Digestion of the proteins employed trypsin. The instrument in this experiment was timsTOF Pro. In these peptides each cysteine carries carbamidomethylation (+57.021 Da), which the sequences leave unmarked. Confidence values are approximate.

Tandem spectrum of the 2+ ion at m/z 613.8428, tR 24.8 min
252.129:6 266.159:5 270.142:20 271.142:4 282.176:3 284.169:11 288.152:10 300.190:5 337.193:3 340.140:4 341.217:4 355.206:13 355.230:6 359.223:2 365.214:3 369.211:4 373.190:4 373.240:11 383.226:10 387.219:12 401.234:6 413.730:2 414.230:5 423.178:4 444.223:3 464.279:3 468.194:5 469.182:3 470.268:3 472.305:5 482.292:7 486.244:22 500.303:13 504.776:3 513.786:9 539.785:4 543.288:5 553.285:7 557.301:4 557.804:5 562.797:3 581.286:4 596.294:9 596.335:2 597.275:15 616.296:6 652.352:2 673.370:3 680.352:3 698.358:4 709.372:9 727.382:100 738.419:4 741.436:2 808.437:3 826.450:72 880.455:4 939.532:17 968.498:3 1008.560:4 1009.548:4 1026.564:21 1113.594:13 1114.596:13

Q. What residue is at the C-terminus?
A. It is lysine (K).

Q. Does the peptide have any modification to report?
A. None.

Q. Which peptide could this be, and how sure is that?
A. LSSLVIQMAHK (99%)

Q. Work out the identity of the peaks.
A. 266.159 -> y2-H2O | 270.142 -> b3-H2O | 282.176 -> int(SLV-H2O) | 284.169 -> y2 | 288.152 -> b3 | 300.190 -> int(SLV) | 337.193 -> y3-H2O | 340.140 -> int(MAH) | 355.206 -> y3 | 373.240 -> a4 | 383.226 -> b4-H2O | 387.219 -> int(SSLV) | 401.234 -> b4 | 413.730 -> y7 2+ | 444.223 -> int(IQMA) | 468.194 -> int(QMAH) | 470.268 -> y8 2+ | 472.305 -> a5 | 482.292 -> b5-H2O | 486.244 -> y4 | 500.303 -> b5 | 504.776 -> y9-H2O 2+ | 513.786 -> y9 2+ | 557.301 -> y10 2+ | 557.804 -> y10 2+ M+1 | 597.275 -> y5-NH3 | 727.382 -> y6 | 741.436 -> b7 | 826.450 -> y7 | 939.532 -> y8 | 1008.560 -> y9-H2O | 1026.564 -> y9 | 1113.594 -> y10 | 1114.596 -> y10 M+1

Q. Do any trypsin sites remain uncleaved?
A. No, none.

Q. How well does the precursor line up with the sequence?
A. Theoretical m/z = 613.8499, thus error = -11.6 ppm.